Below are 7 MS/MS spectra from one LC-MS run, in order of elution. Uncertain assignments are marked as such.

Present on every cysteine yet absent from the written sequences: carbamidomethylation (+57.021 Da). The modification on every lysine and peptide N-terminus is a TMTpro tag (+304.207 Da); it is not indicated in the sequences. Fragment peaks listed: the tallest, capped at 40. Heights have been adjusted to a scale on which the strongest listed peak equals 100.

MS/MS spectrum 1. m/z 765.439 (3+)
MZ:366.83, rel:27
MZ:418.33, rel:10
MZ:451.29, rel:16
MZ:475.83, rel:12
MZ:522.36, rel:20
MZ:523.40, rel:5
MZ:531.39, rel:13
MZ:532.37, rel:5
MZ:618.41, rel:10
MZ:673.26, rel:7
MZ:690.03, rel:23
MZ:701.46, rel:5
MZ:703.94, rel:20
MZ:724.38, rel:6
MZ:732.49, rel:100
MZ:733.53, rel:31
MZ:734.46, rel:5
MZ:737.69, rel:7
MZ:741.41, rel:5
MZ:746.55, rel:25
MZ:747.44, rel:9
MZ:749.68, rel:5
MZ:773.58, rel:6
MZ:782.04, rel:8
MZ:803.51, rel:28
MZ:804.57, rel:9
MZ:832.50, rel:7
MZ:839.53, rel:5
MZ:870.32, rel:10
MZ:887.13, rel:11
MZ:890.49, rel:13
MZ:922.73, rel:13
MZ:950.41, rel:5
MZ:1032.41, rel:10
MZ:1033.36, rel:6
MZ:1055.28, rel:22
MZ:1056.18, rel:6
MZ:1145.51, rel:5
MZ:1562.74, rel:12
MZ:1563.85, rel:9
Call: no confident match

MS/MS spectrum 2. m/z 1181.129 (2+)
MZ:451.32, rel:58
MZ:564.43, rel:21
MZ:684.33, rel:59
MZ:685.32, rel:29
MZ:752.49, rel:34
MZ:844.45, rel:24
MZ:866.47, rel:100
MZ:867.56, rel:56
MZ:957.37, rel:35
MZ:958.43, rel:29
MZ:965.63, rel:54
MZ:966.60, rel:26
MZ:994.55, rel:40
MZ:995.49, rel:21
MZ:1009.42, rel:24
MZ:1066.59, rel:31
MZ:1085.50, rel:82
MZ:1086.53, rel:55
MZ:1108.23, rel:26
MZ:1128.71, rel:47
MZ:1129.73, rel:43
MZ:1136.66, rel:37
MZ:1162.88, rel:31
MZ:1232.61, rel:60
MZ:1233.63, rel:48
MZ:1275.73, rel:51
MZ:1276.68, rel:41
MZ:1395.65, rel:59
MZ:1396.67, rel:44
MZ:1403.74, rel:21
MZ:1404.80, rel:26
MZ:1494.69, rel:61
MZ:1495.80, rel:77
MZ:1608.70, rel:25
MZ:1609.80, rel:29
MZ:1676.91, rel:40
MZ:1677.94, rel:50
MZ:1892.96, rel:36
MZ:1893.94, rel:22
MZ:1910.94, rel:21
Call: YTDCLQFYVNSTLK at M+1
Estimated confidence: high, 98%
Modified residues: only the fixed ones; Species: Homo sapiens
Ions assigned:
| m/z | ion |
|---|---|
| 451.32 | y1 |
| 564.43 | y2 |
| 684.33 | b3 |
| 685.32 | b3 isotope |
| 752.49 | y4 |
| 844.45 | b4 |
| 866.47 | y5 |
| 867.56 | y5 isotope |
| 957.37 | b5 |
| 965.63 | y6 |
| 966.60 | y6 isotope |
| 1085.50 | b6 |
| 1086.53 | b6 isotope |
| 1128.71 | y7 |
| 1232.61 | b7 |
| 1233.63 | b7 isotope |
| 1275.73 | y8 |
| 1276.68 | y8 isotope |
| 1395.65 | b8 |
| 1396.67 | b8 isotope |
| 1403.74 | y9 |
| 1494.69 | b9 |
| 1608.70 | b10 |
| 1609.80 | b10 isotope |
| 1676.91 | y11 |
| 1677.94 | y11 isotope |
| 1892.96 | y13 |
| 1893.94 | y13 isotope |

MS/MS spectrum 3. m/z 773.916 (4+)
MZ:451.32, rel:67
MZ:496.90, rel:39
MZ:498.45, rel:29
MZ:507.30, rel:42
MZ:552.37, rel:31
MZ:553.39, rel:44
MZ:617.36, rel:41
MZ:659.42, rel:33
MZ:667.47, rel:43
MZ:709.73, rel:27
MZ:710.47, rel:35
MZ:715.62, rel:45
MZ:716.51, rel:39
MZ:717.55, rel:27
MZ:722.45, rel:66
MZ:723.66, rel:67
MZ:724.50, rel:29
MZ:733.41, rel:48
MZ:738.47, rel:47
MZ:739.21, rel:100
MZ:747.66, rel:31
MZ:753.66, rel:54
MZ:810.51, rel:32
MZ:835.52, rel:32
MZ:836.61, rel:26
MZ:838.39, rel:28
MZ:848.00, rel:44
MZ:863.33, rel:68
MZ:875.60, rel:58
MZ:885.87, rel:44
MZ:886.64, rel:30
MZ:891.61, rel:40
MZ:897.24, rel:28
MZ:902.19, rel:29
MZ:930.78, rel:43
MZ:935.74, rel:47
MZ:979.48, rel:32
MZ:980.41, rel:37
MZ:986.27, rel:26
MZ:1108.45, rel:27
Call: SN[Deamidated]AHYNLQNAFNLAEQHLGLTK
Estimated confidence: low, 60%
Alternatives: SNAHYN[Deamidated]LQNAFNLAEQHLGLTK, very low, 35%
Species: Homo sapiens
Ions assigned (best match):
| m/z | ion |
|---|---|
| 451.32 | y1 |
| 496.90 | b6++ |
| 507.30 | b2 |
| 552.37 | y2 |
| 553.39 | b7++ |
| 617.36 | b8++ |
| 709.73 | b10++ |
| 722.45 | y4 |
| 739.21 | y17+++ |
| 753.66 | b17+++ |
| 835.52 | y5 |
| 838.39 | y12++ |
| 897.24 | b13++ |
| 930.78 | y14++ |
| 1108.45 | y17++ |

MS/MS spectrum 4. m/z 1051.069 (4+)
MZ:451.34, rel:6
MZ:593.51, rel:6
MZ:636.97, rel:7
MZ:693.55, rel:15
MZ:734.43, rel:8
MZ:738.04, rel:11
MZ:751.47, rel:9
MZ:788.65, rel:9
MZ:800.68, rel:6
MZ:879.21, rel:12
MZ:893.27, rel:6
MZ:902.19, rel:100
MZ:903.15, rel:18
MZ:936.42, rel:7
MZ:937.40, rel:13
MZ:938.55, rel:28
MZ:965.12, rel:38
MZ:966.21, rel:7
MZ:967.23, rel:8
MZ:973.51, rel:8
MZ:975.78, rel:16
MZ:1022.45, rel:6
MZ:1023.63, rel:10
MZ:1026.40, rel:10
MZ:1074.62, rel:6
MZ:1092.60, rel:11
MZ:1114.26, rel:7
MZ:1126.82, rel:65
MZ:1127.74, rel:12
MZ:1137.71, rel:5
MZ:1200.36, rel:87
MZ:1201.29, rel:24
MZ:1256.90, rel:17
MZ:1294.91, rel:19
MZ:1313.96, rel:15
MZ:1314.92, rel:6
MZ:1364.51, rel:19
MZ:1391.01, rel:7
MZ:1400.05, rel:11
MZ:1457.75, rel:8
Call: APFNPAATESIATNIFPLLGDPTSENKTDEK
Estimated confidence: fairly high, 90%
Modified residues: only the fixed ones; Species: Homo sapiens
Ions assigned:
| m/z | ion |
|---|---|
| 451.34 | y1 |
| 734.43 | b4 |
| 738.04 | b12++ |
| 751.47 | y15+++ |
| 788.65 | b13++ |
| 800.68 | y16+++ |
| 879.21 | y10++ |
| 902.19 | b15++ |
| 936.42 | y11++ |
| 965.12 | y12++ |
| 973.51 | b7 |
| 975.78 | b16++ |
| 1074.62 | b8 |
| 1126.82 | y15++ |
| 1200.36 | y16++ |
| 1256.90 | y17++ |
| 1313.96 | y18++ |
| 1364.51 | y19++ |
| 1400.05 | y20++ |
| 1457.75 | b12-NH3 |

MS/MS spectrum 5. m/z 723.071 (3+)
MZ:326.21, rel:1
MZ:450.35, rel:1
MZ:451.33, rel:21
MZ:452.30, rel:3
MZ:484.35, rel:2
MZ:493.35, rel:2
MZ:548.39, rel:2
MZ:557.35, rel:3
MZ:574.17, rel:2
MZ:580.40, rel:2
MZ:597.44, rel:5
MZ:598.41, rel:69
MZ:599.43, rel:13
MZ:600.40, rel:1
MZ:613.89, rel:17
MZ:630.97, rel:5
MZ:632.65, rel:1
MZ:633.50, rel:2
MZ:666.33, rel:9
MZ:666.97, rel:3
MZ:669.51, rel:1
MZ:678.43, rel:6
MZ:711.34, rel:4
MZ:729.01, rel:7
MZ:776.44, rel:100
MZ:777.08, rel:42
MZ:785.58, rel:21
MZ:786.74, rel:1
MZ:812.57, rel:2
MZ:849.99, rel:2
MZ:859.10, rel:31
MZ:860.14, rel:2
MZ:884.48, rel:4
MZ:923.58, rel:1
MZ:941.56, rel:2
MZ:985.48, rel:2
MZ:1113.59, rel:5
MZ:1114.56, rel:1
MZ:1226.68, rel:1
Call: none found

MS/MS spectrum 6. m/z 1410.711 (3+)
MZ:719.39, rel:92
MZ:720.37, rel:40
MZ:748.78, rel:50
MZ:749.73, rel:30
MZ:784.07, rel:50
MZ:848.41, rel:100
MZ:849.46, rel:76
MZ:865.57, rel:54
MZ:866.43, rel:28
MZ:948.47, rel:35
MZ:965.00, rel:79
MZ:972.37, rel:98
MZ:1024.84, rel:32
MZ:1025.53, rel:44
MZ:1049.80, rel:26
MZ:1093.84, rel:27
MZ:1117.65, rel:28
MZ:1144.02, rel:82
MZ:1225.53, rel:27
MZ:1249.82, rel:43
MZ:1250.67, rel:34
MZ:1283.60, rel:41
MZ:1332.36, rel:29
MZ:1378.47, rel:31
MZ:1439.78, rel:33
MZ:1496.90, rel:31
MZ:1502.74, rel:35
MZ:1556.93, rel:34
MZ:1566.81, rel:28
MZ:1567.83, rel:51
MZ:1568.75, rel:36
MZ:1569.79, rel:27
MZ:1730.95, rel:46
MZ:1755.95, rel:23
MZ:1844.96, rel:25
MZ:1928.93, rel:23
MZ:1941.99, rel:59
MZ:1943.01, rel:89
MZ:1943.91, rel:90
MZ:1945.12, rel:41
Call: ALCGFTEAAAQAAYLVGVSDPNSQAGQQ[Deamidated]GLVEPTQFAR at M+2
Estimated confidence: very low, 15%
Alternatives: ALCGFTEAAAQAAYLVGVSDPNSQAGQQGLVEPTQ[Deamidated]FAR at M+2, very low, 15%; ALCGFTEAAAQAAYLVGVSDPNSQAGQ[Deamidated]QGLVEPTQFAR at M+2, very low, 15%; ALCGFTEAAAQAAYLVGVSDPN[Deamidated]SQAGQQGLVEPTQFAR at M+2, very low, 10%
Ions assigned (best match):
| m/z | ion |
|---|---|
| 719.39 | y6 |
| 720.37 | y6 isotope |
| 848.41 | y7 |
| 965.00 | y18++ |
| 1049.80 | b18++ |
| 1117.65 | y10 |
| 1144.02 | y22++ |
| 1225.53 | b9 |
| 1502.74 | y14 |
| 1566.81 | b13 |
| 1928.93 | y18 |
| 1941.99 | b16 |

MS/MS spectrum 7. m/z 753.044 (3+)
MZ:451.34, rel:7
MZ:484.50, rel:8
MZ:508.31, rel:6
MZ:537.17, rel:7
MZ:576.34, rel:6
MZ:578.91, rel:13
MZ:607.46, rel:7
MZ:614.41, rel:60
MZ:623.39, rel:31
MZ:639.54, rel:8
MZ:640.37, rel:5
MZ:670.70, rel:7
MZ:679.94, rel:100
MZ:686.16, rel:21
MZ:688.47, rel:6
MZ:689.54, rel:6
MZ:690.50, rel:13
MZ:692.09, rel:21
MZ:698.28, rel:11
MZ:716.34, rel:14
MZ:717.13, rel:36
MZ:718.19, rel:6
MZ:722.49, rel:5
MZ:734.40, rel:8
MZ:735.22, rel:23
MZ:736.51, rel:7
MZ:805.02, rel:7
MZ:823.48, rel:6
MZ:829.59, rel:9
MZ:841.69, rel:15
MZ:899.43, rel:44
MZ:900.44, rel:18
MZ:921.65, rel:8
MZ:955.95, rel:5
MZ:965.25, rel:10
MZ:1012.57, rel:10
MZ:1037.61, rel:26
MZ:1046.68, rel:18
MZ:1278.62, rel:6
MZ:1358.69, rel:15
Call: YNPGSYSTAIPLLCSYF
Estimated confidence: fairly high, 90%
Modified residues: only the fixed ones; Species: Homo sapiens
Ions assigned:
| m/z | ion |
|---|---|
| 576.34 | y4 |
| 578.91 | b8-H2O++ |
| 614.41 | b9-H2O++ |
| 623.39 | b9++ |
| 679.94 | b10++ |
| 689.54 | y5 |
| 736.51 | b4 |
| 823.48 | b5 |
| 841.69 | b13++ |
| 899.43 | y7 |
| 900.44 | y7 isotope |
| 921.65 | b14++ |
| 955.95 | b15-H2O++ |
| 965.25 | b15++ |
| 1012.57 | y8 |
| 1037.61 | b16-H2O++ |
| 1046.68 | b16++ |
| 1358.69 | b10 |

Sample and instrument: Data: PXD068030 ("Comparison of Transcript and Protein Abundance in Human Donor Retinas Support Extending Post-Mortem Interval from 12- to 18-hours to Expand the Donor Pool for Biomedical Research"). organism=Homo sapiens. Conditions of this sample: material: retina (macular punch inferior to fovea); mixed in multiplex: post-mortem interval 12 h and 18 h, 7 donors; fraction: high pH fraction 32% acetonitrile. Protein digestion was performed with trypsin. Acquired on Orbitrap Eclipse with CID. Low-resolution MS/MS; allow 0.5 m/z on fragment masses.